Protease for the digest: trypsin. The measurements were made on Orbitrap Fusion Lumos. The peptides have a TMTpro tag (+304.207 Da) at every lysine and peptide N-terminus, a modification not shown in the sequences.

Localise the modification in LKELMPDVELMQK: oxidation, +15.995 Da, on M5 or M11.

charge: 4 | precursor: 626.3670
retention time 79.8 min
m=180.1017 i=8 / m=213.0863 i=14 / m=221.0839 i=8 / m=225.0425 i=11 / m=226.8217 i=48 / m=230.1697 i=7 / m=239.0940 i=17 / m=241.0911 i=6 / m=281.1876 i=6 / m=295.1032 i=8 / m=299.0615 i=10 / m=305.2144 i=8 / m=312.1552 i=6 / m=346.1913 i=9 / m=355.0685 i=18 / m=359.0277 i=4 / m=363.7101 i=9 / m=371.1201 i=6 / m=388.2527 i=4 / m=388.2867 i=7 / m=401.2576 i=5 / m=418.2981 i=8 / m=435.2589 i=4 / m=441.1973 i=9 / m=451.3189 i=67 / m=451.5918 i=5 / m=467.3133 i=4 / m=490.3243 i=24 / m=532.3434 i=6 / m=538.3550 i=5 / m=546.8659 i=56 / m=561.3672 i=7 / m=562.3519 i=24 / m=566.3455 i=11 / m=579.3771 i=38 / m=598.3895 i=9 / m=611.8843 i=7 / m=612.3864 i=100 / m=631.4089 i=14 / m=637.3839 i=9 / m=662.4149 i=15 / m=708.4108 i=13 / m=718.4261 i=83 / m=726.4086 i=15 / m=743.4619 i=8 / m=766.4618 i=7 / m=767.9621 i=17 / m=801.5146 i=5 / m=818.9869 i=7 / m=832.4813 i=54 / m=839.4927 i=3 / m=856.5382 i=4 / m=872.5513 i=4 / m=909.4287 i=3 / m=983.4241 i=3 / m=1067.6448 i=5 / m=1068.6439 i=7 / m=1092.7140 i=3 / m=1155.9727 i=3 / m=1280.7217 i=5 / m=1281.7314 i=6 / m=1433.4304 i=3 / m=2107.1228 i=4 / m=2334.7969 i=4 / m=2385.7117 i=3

Take b5 2+ at 612.3864, b7 2+ at 718.4261 and b9 2+ at 832.4813: this evidence fits M11 and not M5. It sits on M11: LKELMPDVELM[Oxidation]QK.

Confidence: 99%
Marked peaks:
- 213.0863: internal PD
- 305.2144: intact tag
- 312.1552: internal PDV
- 363.7101: y3 2+
- 418.2981: b1
- 441.1973: internal PDVE
- 451.3189: y1
- 490.3243: b3 2+
- 538.3550: b4-NH3 2+
- 546.8659: b4 2+
- 561.3672: y2-H2O
- 562.3519: y2-NH3
- 579.3771: y2
- 612.3864: b5 2+
- 662.4149: y3-CH4SO
- 718.4261: b7 2+
- 726.4086: y3
- 767.9621: b8 2+
- 832.4813: b9 2+
- 839.4927: y4